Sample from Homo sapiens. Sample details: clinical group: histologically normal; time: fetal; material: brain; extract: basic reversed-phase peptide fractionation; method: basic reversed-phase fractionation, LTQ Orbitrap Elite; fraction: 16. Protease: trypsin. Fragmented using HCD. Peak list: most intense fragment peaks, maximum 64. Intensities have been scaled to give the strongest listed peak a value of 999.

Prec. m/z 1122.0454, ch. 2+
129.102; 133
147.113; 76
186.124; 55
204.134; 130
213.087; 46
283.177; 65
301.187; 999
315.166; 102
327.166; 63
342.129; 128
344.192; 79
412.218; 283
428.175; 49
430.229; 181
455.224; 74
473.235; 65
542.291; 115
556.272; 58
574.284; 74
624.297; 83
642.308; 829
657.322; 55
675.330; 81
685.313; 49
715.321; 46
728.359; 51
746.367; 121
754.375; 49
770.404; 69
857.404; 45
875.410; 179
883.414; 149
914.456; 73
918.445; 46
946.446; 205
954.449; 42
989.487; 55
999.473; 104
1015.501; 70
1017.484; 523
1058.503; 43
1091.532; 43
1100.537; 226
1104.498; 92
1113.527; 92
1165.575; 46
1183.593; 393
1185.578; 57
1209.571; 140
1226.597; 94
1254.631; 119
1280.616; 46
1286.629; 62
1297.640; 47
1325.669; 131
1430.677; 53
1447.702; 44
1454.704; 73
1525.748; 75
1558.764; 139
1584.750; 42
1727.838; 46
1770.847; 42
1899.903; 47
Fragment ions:
m/z 147.113: y1
m/z 204.134: y2
m/z 301.187: y3
m/z 430.229: y4
m/z 642.308: y6
m/z 1058.503: y10
m/z 1226.597: y12
m/z 1297.640: y13
m/z 1770.847: y18
m/z 186.124: b2
m/z 315.166: b3
m/z 473.235: b5
m/z 574.284: b6
m/z 675.330: b7
m/z 746.367: b8
m/z 875.410: b9
m/z 946.446: b10
m/z 1017.484: b11
m/z 1185.578: b13
m/z 1286.629: b14
m/z 1430.677: b16
m/z 129.102: y1-H2O
m/z 283.177: y3-H2O
m/z 412.218: y4-H2O
m/z 624.297: y6-H2O
m/z 883.414: y8-NH3
m/z 1209.571: y12-NH3
m/z 1280.616: y13-NH3
m/z 455.224: b5-H2O
m/z 556.272: b6-H2O
m/z 657.322: b7-H2O
m/z 728.359: b8-H2O
m/z 857.404: b9-H2O
m/z 999.473: b11-H2O
m/z 1584.750: b17-NH3
m/z 989.487: a11
m/z 1113.527: precursor-NH3 2+
m/z 213.087: int. PD
m/z 327.166: int. PATG
m/z 342.129: int. PDE
Candidates, best first: {"KGEGTTTAEAAPATGSK[Carbamyl]PDEPGK": "99%"}
Mods: carbamylation on K17 | Theoretical neutral mass: 2242.0713 Da | Precursor mass error: +2.2 ppm | Organism: Homo sapiens | Observed mass: 2242.076 Da